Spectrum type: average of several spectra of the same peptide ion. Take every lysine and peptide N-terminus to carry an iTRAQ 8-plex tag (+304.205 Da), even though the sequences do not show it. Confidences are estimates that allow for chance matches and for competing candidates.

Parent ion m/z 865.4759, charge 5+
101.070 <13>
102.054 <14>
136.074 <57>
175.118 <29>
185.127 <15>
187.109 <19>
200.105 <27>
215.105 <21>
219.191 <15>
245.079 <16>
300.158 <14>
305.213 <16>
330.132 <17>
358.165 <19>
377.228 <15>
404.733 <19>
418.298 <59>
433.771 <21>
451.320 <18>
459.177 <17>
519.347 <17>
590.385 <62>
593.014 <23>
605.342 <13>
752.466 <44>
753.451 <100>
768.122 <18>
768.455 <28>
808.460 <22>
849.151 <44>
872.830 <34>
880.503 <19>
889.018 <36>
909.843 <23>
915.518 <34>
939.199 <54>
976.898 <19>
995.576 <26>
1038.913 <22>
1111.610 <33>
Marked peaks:
753.451 b4
590.385 b3
418.298 b1
136.074 imm. Y
939.199 y27(3+)
752.466 y13(2+)
849.151 y24(3+)
889.018 y16(2+)
915.518 y26(3+)
872.830 y25(3+)
175.118 y1
768.455 y21(3+) 13C
200.105 int(AQ)
995.576 b6
593.014 y16(3+)
1038.913 y30(3+)
215.105 int(DV)
358.165 int(IED)
187.109 int(DV-28)
976.898 y28(3+)
768.122 y21(3+)
519.347 b2
459.177 int(EDVD)
330.132 int(DVD)
245.079 int(ED)
305.213 whole tag
185.127 int(AL)
102.054 imm. E
300.158 int(DAL)
101.070 imm. Q
Leading candidate: ITAYIEDVDALAQAGADIIAIDGTDRPRPVPVETLLAR
Chance of being right: 90%
Chemical formula: C184[13C]7H316N51[15N]O61 | Calculated monoisotopic mass: 4322.3429 Da | Cleavages seen: 15 of 37 | Protein match: Putative N-acetylmannosamine-6-phosphate 2-epimerase (nanE, P0A761) | Taxon: Escherichia coli

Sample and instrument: The sample was obtained from Escherichia coli. Peptides were fragmented with HCD.